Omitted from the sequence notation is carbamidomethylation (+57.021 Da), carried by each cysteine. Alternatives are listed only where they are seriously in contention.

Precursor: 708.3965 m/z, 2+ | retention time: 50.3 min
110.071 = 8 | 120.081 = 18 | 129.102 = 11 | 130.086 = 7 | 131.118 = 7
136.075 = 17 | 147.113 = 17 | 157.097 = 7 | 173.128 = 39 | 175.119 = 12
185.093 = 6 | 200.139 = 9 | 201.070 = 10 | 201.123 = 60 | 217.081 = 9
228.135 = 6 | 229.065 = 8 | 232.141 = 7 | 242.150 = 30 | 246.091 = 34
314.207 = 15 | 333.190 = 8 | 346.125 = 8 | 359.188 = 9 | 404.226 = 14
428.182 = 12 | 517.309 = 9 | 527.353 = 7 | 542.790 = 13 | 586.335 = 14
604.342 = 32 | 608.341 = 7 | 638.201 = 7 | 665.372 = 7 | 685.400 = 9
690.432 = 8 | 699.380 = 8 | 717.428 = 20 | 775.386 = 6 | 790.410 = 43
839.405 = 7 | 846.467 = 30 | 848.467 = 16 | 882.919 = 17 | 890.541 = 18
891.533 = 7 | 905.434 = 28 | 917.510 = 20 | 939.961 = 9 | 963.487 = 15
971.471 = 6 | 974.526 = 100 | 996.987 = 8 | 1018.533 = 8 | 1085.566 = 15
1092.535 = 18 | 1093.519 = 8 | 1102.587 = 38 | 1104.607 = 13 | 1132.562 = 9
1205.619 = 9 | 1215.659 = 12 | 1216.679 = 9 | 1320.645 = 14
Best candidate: SLLQGAELSLATGR
Confidence in the match: very strong, 99%
Other contenders: none
Chemical formula: C60H106N18O21 | Calculated monoisotopic mass: 1414.7780 Da | Precursor error: +0.3 ppm | Intensity explained: 49% | Cleavages seen: 12 of 13 | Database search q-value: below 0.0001 | Neutral mass: 1414.778 Da
Assignments:
974.526	y10
201.123	b2
173.128	a2
1102.587	y11
604.342	y6
846.467	y8
242.150	int. LQ
717.428	y7
917.510	y9
314.207	b3
1085.566	y11-NH3
586.335	y6-H2O
404.226	y4
542.790	y11-H2O^2
1215.659	y12
175.119	y1
517.309	y5
333.190	y3
608.341	y12^2
232.141	y2
Likely also present: MNLSEEVDLEDYVARPDK, charge 3, m/z 708.34; its peaks: y1 147.113, b2 246.091, y6 685.400, y7 848.467, y8 963.487, y9 1092.535, y10 1205.619, y11 1320.645

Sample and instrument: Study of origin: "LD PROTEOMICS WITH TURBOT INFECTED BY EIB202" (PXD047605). The sample under study is from Scophthalmus maximus. Sample details: material: liver lipid droplets; time: 48 hours post-injection; treatment: PBS injection (control). Enzymatic digestion was performed using trypsin. Instrument: Q Exactive HF, HCD.